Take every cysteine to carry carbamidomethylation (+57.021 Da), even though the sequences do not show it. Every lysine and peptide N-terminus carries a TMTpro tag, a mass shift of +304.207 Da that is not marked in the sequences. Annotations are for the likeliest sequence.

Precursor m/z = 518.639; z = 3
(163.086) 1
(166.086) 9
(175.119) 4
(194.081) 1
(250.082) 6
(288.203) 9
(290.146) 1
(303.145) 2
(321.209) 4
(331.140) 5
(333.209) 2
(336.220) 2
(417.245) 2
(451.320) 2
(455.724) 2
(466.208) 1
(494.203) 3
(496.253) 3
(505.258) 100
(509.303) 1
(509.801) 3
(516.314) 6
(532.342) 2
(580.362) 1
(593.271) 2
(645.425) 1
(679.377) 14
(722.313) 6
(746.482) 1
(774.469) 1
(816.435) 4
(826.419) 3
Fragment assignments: {"451.320": "y1 +K", "580.362": "y2 +E", "532.342": "b2 +QV", "645.425": "b3 +I", "774.469": "b4 +E"}
Best hit: QVIEEAEK
Estimated confidence: probable, 90%
Competing matches: none close
Modified residues: only the fixed ones; Elemental formula: C56[13C]14H118N12[15N]4O22; Theoretical neutral mass: 1552.8958 Da; Explained intensity: 4%; Bonds covered: 5 of 7; Protein match: Diacylglycerol kinase eta (Dgkh, D3YXJ0); Taxon: Mus musculus; Neutral mass: 1552.895 Da

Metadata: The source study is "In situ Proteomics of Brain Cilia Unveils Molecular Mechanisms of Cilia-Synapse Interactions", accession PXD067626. Sample: Mus musculus. The sample: extract: streptavidin-enriched biotinylated proteins; fraction: fraction 2. Enzyme: trypsin. Dissociation method: HCD.